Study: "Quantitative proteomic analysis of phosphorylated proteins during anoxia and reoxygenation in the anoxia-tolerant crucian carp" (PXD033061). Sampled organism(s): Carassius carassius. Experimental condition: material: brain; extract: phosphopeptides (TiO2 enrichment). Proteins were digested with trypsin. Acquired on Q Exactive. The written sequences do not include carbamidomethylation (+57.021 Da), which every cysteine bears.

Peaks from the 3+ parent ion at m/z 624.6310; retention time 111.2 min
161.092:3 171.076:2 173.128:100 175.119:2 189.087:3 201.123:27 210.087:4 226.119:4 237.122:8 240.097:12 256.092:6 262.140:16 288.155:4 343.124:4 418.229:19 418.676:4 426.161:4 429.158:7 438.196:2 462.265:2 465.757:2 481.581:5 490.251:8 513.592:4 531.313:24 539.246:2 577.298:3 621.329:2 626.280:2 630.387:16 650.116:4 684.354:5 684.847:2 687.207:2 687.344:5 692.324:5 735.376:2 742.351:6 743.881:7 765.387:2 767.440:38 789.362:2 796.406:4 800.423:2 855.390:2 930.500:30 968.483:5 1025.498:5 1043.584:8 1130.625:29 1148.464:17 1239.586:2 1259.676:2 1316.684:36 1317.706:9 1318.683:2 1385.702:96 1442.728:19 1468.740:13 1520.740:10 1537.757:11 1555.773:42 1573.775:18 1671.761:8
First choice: SLSTS[+79.9663]GESLYHVLGVDK, 75%; alternatively SLST[+79.9663]SGESLYHVLGVDK, 15%; alternatively SLSTSGES[+79.9663]LYHVLGVDK, 10%
Positional isomers that this scan does not fully resolve.
Assigned peaks (first sequence): int ST-CO (161.092) | int ST-H2O (171.076) | a2 (173.128) | int ST (189.087) | b2 (201.123) | y2 (262.140) | b3 (288.155) | y4 (418.229) | y8++ (465.757) | y5 (531.313) | y11-H2O++ (621.329) | y6 (630.387) | y13++ (742.351) | y14-H3PO4++ (743.881) | y7 (767.440) | y8 (930.500) | y9 (1043.584) | y10 (1130.625) | y12 (1316.684) | y13-H3PO4 (1385.702) | y15-H3PO4 (1573.775) | y15 (1671.761)